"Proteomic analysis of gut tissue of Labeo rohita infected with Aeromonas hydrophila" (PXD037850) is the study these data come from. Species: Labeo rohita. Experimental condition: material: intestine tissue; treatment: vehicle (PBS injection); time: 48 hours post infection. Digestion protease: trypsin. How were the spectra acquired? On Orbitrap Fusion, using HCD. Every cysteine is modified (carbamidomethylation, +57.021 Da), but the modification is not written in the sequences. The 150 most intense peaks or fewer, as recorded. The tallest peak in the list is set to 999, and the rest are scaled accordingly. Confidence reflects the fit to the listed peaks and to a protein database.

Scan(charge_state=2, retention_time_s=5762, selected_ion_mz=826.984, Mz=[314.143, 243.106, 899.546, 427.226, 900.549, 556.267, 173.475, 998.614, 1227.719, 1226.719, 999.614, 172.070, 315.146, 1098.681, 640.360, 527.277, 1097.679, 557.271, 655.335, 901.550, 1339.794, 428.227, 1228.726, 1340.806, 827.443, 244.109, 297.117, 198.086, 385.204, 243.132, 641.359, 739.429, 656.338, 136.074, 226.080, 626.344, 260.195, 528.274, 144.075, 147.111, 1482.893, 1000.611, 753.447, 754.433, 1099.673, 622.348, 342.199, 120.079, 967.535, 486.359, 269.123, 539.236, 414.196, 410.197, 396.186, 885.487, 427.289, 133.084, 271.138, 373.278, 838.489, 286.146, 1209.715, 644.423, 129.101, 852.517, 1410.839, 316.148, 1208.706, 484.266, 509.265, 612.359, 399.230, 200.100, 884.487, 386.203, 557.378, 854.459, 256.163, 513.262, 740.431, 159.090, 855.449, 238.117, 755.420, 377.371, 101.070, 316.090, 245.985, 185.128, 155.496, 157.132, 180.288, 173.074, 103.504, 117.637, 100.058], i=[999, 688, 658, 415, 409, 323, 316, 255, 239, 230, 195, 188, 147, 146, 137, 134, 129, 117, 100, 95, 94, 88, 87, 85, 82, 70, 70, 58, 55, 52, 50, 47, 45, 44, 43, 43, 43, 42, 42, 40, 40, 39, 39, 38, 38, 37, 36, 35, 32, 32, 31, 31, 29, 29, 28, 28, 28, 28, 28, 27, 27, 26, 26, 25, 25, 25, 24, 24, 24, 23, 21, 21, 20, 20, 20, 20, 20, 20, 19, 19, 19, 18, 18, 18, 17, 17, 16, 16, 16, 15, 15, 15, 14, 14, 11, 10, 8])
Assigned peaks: 101.070 is immonium Q; 129.101 is y1-H2O; 144.075 is a1; 147.111 is y1; 157.132 is internal AI-CO; 172.070 is b1; 173.074 is b1 iso1; 185.128 is internal AI; 226.080 is b2-NH3; 243.106 is b2; 243.132 is internal IE; 244.109 is b2 iso1; 256.163 is internal AAI; 260.195 is y2; 286.146 is a3; 297.117 is b3-NH3; 314.143 is b3; 315.146 is b3 iso1; 316.148 is b3 iso2; 342.199 is internal IEV; 373.278 is y3; 385.204 is internal AAIE; 386.203 is internal AAIE iso1; 399.230 is a4; 410.197 is b4-NH3; 414.196 is internal PSASA; 427.226 is b4; 428.227 is b4 iso1; 486.359 is y4; 527.277 is internal PSASAL; 528.274 is a5; 539.236 is b5-NH3; 556.267 is b5; 557.271 is b5 iso1; 644.423 is y6; 655.335 is b6; 656.338 is b6 iso1; 899.546 is y9; 900.549 is y9 iso1; 901.550 is y9 iso2; 998.614 is y10; 999.614 is y10 iso1; 1000.611 is y10 iso2; 1097.679 is y11; 1098.681 is y11 iso1; 1208.706 is y12-H2O; 1209.715 is y12-H2O iso1; 1226.719 is y12; 1227.719 is y12 iso1; 1228.726 is y12 iso2; 1339.794 is y13; 1340.806 is y13 iso1; 1410.839 is y14
Hits:
1) [Carbamyl]-QAAIEVVPSASALIIK, 90%
PTMs: carbamylation on the N-terminus
Elemental formula: C74H129N19O23
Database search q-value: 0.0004
Observed mass: 1651.953 Da
Residues the ladder does not order: P8-A10, S11-A12